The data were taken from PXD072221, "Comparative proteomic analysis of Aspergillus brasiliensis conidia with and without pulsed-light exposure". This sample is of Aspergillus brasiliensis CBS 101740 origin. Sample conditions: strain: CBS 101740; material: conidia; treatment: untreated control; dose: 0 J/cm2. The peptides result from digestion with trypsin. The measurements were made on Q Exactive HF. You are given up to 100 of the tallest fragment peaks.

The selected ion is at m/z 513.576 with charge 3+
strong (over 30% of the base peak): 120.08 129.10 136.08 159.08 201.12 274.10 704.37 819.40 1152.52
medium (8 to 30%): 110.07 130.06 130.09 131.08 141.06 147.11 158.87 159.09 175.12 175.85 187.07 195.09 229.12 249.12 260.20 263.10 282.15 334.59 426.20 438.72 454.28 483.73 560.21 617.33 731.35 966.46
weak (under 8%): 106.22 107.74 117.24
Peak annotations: 110.07 imm H, 120.08 imm F, 129.10 y1-H2O, 130.09 y1-NH3, 131.08 a2, 136.08 imm Y, 141.06 b2-H2O, 147.11 y1, 159.08 b2, 187.07 GE internal, 195.09 GH internal, 201.12 DI-CO internal, 229.12 DI internal, 260.20 y2, 263.10 FD internal, 274.10 b3, 426.20 b5-H2O, 454.28 y4, 483.73 y8^2+, 617.33 y5, 704.37 y6, 819.40 y7, 966.46 y8, 1152.52 y10
Putative peptide: TGDIGEFDSYGHLK
Posterior probability: 99%
Lower-ranked matches: none
PTMs: none | Explained intensity: 83% | Bond coverage: 10 of 13 | Source protein: AMP-dependent synthetase/ligase domain-containing protein (ASPBRDRAFT_43208, A0A1L9UJP5) | Position in protein: 544-557 | Neutral mass: 1537.706 Da